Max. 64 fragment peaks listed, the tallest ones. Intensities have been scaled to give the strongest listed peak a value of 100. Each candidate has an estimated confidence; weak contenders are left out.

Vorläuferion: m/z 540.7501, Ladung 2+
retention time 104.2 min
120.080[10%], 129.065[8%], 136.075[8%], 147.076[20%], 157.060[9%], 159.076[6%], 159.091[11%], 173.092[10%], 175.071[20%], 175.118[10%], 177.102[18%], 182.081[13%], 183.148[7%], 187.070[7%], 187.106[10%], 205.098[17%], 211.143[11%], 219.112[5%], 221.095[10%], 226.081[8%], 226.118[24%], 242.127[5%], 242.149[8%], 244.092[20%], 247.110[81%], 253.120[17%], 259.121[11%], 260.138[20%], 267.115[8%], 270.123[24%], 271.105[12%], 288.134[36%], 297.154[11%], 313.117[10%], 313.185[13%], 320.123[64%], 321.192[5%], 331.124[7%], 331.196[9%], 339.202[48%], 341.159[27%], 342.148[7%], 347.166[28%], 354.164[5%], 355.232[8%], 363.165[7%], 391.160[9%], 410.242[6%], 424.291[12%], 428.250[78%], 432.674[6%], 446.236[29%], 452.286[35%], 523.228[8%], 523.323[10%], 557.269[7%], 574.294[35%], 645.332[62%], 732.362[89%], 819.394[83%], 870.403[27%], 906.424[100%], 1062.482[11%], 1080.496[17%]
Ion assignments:
mz,ion
175.12,y1
347.17,y3
446.24,y4
574.29,y5
645.33,y6
732.36,y7
819.39,y8
906.42,y9
175.07,b2
557.27,y5-NH3
157.06,b2-H2O
244.09,b3-H2O
331.12,b4-H2O
147.08,a2
1080.50,p
Rank 1: SSSSSAQVGDR [0.99]
PTMs: none
Calculated monoisotopic mass: 1079.4843 Da
Explained intensity: 40%
Cleavage: one end was not made by the enzyme
Order not fixed by the main ion series: G9-D10

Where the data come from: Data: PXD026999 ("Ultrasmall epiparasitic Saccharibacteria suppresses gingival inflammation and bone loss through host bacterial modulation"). The sample under study is from Schaalia odontolytica. The study asks how association with the ultrasmall epibiont Saccharibacteria (TM7) changes its host bacterium Schaalia odontolytica XH001 and its ability to induce periodontal inflammation. Cell wall proteomes of XH001 cultures with and without the TM7 epibiont (5 biological replicates each) were compared by nanoLC-MS/MS. Sample details: material: cell wall; medium: brain heart infusion (BHI) broth; time: 24 h growth; extract: mutanolysin-released cell wall proteins. Protease for the digest: trypsin. Instrument for these spectra: Orbitrap Fusion.